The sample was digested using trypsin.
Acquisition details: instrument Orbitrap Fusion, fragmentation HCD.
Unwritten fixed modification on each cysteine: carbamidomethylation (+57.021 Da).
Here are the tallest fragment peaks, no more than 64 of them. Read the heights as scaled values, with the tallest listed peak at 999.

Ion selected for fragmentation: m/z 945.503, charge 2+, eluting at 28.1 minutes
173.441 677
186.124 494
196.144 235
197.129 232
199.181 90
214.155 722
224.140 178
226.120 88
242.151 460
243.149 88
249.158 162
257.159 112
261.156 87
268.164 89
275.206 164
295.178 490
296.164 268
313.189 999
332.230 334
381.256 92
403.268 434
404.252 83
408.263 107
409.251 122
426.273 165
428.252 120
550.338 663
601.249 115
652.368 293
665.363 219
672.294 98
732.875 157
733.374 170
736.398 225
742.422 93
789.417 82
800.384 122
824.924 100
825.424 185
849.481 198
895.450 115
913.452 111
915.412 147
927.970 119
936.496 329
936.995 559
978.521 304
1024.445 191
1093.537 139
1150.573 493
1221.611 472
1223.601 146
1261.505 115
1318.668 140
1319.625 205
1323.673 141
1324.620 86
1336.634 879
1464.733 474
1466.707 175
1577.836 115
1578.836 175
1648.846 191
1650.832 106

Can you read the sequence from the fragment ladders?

The precursor at m/z 945.503 with charge 2+ has a neutral mass of 1888.991 Da.

y ions: C-terminus first, starting mass water plus a proton (19.018):
y2 275.206: +256.188 = perhaps K + K
y3 332.230: +57.024 = G
y4 403.268: +71.038 = A
y5 550.338: +147.070 = F
y6 665.363: +115.025 = D
y7 736.398: +71.035 = A
y8 849.481: +113.083 = L/I
y9 978.521: +129.040 = E
y10 1093.537: +115.016 = D
y11 1150.573: +57.036 = G
y12 1221.611: +71.038 = A
y13 1336.634: +115.023 = D
y14 1464.733: +128.099 = K
y15 1577.836: +113.103 = L/I
Final y -> MH+: 312.16 = a gap that this step does not resolve

b ladder (N-terminus first), start = proton (1.007):
b2 242.151: +241.144 = perhaps L/I + Q (order unknown)
b3 313.189: +71.038 = A
b4 426.273: +113.084 = L/I

These steps get as far as [241.144 Da]ALKDAGDELADFAG[256.188 Da], leaving the gaps open. L is written for L/I.

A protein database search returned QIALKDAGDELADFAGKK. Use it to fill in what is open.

241.144: QI, 241.143 by calculation
256.188: KK, 256.190 by calculation
Whole peptide: calculated 1888.989 Da, measured 1888.991.

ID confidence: 99%
Fragment annotation:
internal GK	186.124
a2	214.155
b2-H2O	224.140
b2	242.151
internal AGK	257.159
y2	275.206
b3-H2O	295.178
b3-NH3	296.164
b3	313.189
y3	332.230
y4	403.268
b4-H2O	408.263
b4-NH3	409.251
b4	426.273
internal ALKD	428.252
y5	550.338
b6-NH3	652.368
y6	665.363
y14++	732.875
y14++ iso1	733.374
y7	736.398
y15++	789.417
y16++	824.924
y16++ iso1	825.424
y8	849.481
b9-NH3	895.450
precursor-H2O++	936.496
precursor-NH3++	936.995
y9	978.521
y10	1093.537
y11	1150.573
y12	1221.611
y13-NH3	1319.625
y13	1336.634
y14	1464.733
y15	1577.836
y15 iso1	1578.836
y16	1648.846